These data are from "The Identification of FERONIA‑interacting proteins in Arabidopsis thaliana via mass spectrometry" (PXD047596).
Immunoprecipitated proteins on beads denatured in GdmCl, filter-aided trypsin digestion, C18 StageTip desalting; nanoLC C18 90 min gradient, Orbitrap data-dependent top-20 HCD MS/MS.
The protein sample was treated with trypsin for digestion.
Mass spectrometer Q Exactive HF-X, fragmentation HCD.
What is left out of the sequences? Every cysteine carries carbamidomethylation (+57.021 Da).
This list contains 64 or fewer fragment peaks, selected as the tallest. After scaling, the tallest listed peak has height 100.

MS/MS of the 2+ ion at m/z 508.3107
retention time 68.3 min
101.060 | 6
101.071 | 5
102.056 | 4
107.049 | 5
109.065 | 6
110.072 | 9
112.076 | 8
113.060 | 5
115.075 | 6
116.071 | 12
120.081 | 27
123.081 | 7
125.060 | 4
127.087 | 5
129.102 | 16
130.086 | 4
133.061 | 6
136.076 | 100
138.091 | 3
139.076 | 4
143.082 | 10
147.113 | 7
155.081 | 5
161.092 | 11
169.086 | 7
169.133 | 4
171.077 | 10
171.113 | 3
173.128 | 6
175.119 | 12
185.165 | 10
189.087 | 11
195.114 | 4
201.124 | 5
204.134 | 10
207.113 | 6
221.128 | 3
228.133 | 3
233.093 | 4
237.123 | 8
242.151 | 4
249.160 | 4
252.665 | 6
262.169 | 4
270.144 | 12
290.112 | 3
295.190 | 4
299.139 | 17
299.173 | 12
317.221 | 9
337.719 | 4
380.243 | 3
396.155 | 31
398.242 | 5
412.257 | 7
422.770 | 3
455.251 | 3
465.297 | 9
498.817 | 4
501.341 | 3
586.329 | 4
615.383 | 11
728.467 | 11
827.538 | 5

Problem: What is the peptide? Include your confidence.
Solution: STVINALLGK [99%]

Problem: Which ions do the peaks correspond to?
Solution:
147.113,y1
204.134,y2
317.221,y3
501.341,y5
615.383,y6
728.467,y7
827.538,y8
189.087,b2
129.102,y1-H2O
130.086,y1-NH3
171.077,b2-H2O
270.144,b3-H2O
161.092,a2

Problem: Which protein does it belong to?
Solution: Probable transmembrane GTPase FZO-like, chloroplastic (FZL, Q1KPV0), residues 363 to 372 (other genes whose proteins hold it: 2).

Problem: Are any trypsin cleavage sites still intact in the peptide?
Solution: No missed cleavages.